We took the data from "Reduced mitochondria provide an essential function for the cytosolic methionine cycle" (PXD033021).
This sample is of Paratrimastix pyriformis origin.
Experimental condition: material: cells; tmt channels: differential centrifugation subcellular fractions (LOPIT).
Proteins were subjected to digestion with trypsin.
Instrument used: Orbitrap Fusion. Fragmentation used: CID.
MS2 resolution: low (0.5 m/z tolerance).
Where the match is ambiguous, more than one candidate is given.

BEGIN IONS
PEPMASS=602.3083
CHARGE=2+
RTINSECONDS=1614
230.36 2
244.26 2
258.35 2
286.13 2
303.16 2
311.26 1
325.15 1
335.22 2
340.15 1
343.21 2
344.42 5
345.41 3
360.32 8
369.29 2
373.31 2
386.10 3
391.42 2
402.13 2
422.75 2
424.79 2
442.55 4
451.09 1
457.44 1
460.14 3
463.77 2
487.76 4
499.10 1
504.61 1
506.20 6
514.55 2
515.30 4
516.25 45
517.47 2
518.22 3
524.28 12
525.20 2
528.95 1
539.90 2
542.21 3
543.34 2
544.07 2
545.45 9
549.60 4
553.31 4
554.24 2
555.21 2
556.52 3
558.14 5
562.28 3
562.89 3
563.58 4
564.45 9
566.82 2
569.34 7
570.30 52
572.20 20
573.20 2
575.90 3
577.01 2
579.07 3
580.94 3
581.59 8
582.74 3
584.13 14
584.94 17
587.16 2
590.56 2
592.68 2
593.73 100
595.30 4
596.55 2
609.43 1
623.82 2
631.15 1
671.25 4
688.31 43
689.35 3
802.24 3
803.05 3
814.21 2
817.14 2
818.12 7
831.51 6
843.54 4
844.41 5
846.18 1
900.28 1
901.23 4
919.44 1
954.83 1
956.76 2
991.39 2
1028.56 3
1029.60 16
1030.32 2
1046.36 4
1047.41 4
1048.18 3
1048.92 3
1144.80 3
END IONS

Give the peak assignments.
303.16 = y2 +QR, 402.13 = y3 +V, 516.25 = y4 +N, 831.51 = y7 +SLD, 524.28 = y9^2 +SE, 244.26 = b2 +RS, 460.14 = b4 +ES, 688.31 = b6 +LD, 802.24 = b7 +N, 1029.60 = b9 +VQ, 671.25 = b6-17, 689.35 = b6+i

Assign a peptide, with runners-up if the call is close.
RSESLDNVQR [99%]

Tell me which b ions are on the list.
b2, b4, b6, b7 and b9.